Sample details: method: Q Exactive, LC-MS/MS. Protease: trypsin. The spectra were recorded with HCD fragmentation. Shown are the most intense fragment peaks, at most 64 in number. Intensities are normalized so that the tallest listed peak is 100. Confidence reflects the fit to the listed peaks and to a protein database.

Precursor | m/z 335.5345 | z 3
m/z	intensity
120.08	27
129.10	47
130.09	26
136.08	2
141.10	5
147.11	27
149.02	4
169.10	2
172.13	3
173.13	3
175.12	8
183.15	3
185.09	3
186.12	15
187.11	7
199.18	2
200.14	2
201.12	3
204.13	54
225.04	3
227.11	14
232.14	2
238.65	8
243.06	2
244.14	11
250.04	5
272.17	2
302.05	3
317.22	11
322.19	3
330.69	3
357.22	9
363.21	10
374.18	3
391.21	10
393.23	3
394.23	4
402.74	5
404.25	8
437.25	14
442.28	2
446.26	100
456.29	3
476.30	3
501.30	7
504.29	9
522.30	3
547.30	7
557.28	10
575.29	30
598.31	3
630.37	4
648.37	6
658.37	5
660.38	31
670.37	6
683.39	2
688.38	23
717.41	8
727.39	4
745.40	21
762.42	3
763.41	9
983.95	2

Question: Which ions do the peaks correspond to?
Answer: 147.11 = y_1; 204.13 = y_2; 317.22 = y_3; 404.25 = y_4; 501.30 = y_5; 648.37 = y_6; 402.74 = y_7 2+; 446.26 = y_8 2+; 201.12 = b_2; 357.22 = b_3; 504.29 = b_4; 688.38 = b_6; 129.10 = y_1-H2O; 130.09 = y_1-NH3; 186.12 = y_2-H2O; 187.11 = y_2-NH3; 394.23 = y_7-NH3 2+; 437.25 = y_8-H2O 2+; 244.14 = b_4-NH3 2+; 670.37 = b_6-H2O; 173.13 = a_2; 476.30 = a_4; 660.38 = a_6; 185.09 = int. PS; 391.21 = int. SRF; 120.08 = Imm-F

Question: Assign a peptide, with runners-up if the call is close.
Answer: {"ISRFPSLGK": "high"}